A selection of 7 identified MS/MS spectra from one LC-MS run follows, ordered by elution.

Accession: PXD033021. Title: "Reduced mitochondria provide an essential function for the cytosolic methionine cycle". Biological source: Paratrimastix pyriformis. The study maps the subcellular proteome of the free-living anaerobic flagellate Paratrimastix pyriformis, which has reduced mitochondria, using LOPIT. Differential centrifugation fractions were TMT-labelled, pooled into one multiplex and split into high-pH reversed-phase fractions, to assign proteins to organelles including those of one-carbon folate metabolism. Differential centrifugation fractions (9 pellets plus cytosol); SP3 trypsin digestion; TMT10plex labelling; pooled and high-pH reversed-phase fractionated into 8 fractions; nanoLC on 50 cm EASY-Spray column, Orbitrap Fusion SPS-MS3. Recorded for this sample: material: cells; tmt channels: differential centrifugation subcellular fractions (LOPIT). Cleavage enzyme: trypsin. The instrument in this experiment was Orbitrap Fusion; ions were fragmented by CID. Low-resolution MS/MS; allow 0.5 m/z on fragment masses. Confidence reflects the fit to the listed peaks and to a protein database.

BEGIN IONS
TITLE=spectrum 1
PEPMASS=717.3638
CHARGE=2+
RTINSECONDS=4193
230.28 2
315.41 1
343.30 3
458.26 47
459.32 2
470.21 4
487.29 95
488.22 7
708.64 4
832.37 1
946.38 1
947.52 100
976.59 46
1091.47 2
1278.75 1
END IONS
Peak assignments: y4 at 487.29, y8 at 976.59, y9 +D at 1091.47, b1 +(tmt)-L at 343.30, b2 +D at 458.26, b5 +PNY at 832.37, b6 +D at 947.52, y4-NH3 at 470.21, precursor-H2O++ at 708.64, b2 M+1 at 459.32, y4 M+1 at 488.22
Candidate: (tmt)-LDPNYDPNTR
Match confidence: 0.90
Other contenders: nothing close
Mass error: -1.3 ppm; Bonds covered: 4 of 9; Protein's organism: Paratrimastix pyriformis; Precursor neutral mass: 1432.713 Da

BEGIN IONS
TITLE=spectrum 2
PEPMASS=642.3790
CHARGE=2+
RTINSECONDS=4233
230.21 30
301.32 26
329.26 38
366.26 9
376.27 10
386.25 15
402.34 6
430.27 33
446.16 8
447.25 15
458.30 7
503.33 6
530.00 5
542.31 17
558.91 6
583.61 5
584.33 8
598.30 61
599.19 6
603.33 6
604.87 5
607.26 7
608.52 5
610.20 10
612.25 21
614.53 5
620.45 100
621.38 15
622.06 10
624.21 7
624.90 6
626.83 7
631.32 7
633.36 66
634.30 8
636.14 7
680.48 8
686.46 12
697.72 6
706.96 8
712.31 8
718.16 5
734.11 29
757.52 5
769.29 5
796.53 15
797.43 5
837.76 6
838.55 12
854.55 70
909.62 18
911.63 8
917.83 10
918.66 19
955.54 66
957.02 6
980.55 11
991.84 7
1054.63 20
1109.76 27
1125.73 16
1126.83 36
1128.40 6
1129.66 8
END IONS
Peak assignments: y6 at 686.46, y7 +A at 757.52, y8 +P at 854.55, y9 +T at 955.54, b1 +(tmt)-V at 329.26, b2 +T at 430.27, b4 +PA at 598.30, b6 +PT at 796.53, b7 +L at 909.62, b8 +A at 980.55, b9 +E at 1109.76, a1 at 301.32, a2 at 402.34, precursor-H2O++ at 633.36, b4 M+1 at 599.19, b6 M+1 at 797.43
Candidate: (tmt)-VTPAPTLAER
Match confidence: 0.99
Other contenders: nothing close
Mass error: -1.0 ppm; Bonds covered: 8 of 9; Protein's organism: Paratrimastix pyriformis; Precursor neutral mass: 1282.743 Da

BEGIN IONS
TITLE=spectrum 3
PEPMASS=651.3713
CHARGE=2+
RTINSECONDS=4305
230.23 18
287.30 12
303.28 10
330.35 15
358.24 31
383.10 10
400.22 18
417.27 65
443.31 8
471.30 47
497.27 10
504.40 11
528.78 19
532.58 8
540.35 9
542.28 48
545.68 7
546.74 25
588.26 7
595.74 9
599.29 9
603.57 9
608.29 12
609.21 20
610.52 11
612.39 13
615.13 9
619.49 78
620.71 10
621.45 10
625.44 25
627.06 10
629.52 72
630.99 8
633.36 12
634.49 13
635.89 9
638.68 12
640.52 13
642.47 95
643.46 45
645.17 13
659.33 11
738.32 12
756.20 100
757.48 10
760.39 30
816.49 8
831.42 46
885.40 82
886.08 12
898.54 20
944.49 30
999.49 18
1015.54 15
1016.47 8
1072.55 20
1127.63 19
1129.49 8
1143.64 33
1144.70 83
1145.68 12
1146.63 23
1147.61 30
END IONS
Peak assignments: y2 +QR at 303.28, y3 +N at 417.27, y5 +LE at 659.33, y6 +T at 760.39, y7 +A at 831.42, y8 +L at 944.49, y9 +A at 1015.54, b1 +(tmt)-G at 287.30, b2 +A at 358.24, b3 +L at 471.30, b4 +A at 542.28, b7 +TLE at 885.40, b8 +N at 999.49, b9 +Q at 1127.63, y3-NH3 at 400.22, b5-H2O at 625.44, b6-H2O at 738.32, a3 at 443.31, a2 or y5++ at 330.35, precursor-H2O++ at 642.47, y9 M+1 at 1016.47
Candidate: (tmt)-GALATLENQR
Match confidence: 0.99
Other contenders: nothing close
Mass error: -1.7 ppm; Bonds covered: 8 of 9; Protein's organism: Paratrimastix pyriformis; Precursor neutral mass: 1300.728 Da

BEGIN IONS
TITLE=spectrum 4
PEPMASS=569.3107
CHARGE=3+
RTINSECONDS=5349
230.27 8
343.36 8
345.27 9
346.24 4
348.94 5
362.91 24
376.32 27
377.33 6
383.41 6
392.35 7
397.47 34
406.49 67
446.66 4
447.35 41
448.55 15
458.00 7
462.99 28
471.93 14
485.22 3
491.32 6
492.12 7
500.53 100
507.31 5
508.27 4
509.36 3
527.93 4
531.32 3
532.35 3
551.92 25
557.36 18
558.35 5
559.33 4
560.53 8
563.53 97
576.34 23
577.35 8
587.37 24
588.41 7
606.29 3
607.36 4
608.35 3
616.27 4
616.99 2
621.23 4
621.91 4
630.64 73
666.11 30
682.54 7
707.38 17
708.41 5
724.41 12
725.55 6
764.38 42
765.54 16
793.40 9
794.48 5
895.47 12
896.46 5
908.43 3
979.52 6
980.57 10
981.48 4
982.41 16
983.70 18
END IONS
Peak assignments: y1 +K(tmt) at 376.32, y2 +A at 447.35, y3 +E at 576.34, y4 +M at 707.38, y5 +G at 764.38, y6 +M at 895.47, y7 +S at 982.41, y8++ +H at 560.53, y10++ +PF at 682.54, b1 +(tmt)-I at 343.36, b3 +PF at 587.37, b4 +H at 724.41, b4++ at 362.91, b5++ +S at 406.49, b6++ +M at 471.93, b7++ +G at 500.53, b9++ +ME at 630.64, b10++ +A at 666.11, b5-H2O at 793.40, b5-H2O++ at 397.47, b6-H2O++ at 462.99, precursor-H2O+++ at 563.53, y1 M+1 at 377.33, y2 M+1 at 448.55, y3 M+1 at 577.35, b3 M+1 at 588.41, y4 M+1 at 708.41, b4 M+1 at 725.55, y5 M+1 at 765.54, b5-H2O M+1 at 794.48, y6 M+1 at 896.46
Candidate: (tmt)-IPFHSMGMEAK(tmt)
Match confidence: 0.99
Other contenders: nothing close
Mass error: +0.3 ppm; Bonds covered: 9 of 10; Protein's organism: Paratrimastix pyriformis; Precursor neutral mass: 1704.910 Da

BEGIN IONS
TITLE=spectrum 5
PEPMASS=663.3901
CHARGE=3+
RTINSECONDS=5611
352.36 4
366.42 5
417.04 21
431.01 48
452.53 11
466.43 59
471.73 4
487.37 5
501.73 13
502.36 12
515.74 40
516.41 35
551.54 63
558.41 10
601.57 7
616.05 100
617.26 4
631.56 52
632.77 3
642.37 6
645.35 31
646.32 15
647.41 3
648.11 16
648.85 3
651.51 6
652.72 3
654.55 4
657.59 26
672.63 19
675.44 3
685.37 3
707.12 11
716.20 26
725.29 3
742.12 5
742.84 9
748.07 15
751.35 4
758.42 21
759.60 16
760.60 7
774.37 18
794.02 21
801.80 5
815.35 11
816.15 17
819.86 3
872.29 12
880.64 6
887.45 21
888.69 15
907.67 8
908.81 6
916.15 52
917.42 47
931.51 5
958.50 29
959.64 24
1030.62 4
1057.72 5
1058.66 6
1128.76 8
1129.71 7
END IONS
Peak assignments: y4 at 487.37, y5 +A at 558.41, y6 +S at 645.35, y7 +L at 758.42, y8 +E at 887.45, y9 +A at 958.50, y10 +V at 1057.72, y11 +A at 1128.76, b3++ +(tmt)-K(tmt)GS at 366.42, b4++ +E at 431.01, b5 +A at 931.51, b5++ at 466.43, b6 +V at 1030.62, b6++ at 515.74, b7++ +A at 551.54, b8++ +E at 616.05, b9++ +L at 672.63, b10++ +S at 716.20, b11++ +A at 751.35, b12++ +Q at 815.35, b13++ +L at 872.29, b14++ +A at 907.67, b10-H2O++ at 707.12, precursor-H2O+++ at 657.59, y6 M+1 at 646.32
Candidate: (tmt)-K(tmt)GSEAVAELSAQLAR
Match confidence: 0.99
Other contenders: nothing close
Mass error: +0.8 ppm; Bonds covered: 12 of 14; Protein's organism: Paratrimastix pyriformis; Precursor neutral mass: 1987.148 Da

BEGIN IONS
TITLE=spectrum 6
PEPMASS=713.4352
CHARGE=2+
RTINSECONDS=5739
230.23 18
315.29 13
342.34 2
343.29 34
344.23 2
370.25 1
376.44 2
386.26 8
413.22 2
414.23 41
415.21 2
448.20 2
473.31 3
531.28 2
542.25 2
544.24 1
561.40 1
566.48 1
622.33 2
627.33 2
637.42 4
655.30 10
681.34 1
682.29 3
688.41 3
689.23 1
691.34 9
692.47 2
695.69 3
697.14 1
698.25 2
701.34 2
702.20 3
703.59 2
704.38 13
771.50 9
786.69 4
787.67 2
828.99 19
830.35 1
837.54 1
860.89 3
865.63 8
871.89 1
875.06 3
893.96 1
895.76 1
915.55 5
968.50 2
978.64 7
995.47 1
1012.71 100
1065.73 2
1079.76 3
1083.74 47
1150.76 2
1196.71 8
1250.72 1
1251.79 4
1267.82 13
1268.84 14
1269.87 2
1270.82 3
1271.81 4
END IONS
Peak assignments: y5 at 561.40, y7 +PI at 771.50, y9 +GS at 915.55, y10 +P at 1012.71, y11 +A at 1083.74, b1 +(tmt)-L at 343.29, b2 +A at 414.23, b5 +PGS at 655.30, b7 +PI at 865.63, b8 +L at 978.64, b9 +T at 1079.76, b10 +A at 1150.76, b11 +T at 1251.79, b5-H2O at 637.42, a1 at 315.29, precursor-H2O++ at 704.38, b2 M+1 at 415.21
Candidate: (tmt)-LAPGSPILTATR
Match confidence: 0.99
Other contenders: nothing close
Mass error: +0.3 ppm; Bonds covered: 9 of 11; Protein's organism: Paratrimastix pyriformis; Precursor neutral mass: 1424.856 Da

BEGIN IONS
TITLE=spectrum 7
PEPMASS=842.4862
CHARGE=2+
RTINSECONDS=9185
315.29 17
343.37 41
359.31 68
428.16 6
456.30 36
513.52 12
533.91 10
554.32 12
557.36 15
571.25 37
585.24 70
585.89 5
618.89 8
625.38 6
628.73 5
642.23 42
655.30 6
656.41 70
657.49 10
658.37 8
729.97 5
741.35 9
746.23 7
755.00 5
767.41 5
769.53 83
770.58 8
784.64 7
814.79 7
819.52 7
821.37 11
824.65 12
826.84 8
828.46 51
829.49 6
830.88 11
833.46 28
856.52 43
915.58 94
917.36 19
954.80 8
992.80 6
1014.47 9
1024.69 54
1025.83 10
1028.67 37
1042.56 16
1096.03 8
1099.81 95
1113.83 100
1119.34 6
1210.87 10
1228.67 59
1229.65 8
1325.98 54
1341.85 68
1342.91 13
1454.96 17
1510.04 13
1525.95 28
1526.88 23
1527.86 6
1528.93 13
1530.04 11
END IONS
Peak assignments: y3 +IAR at 359.31, y5 +PD at 571.25, y6 +A at 642.23, y7 +W at 828.46, y8 +S at 915.58, y9 +L at 1028.67, y10 +A at 1099.81, y11 +E at 1228.67, y12 +L at 1341.85, b1 +(tmt)-L at 343.37, b2 +L at 456.30, b3 +E at 585.24, b4 +A at 656.41, b5 +L at 769.53, b6 +S at 856.52, b7 +W at 1042.56, b8 +A at 1113.83, b9 +P at 1210.87, b10 +D at 1325.98, b12 +IA at 1510.04, y5-NH3 at 554.32, y6-NH3 at 625.38, b7-H2O at 1024.69, a1 at 315.29, a3 at 557.36, a5 at 741.35, precursor-H2O++ at 833.46, b4 M+1 at 657.49, b5 M+1 at 770.58, y7 M+1 at 829.49, b7-H2O M+1 at 1025.83, y11 M+1 at 1229.65, y12 M+1 at 1342.91
Candidate: (tmt)-LLEALSWAPDIAR
Match confidence: 0.99
Other contenders: nothing close
Mass error: +1.2 ppm; Bonds covered: 11 of 12; Protein's organism: Paratrimastix pyriformis; Precursor neutral mass: 1682.958 Da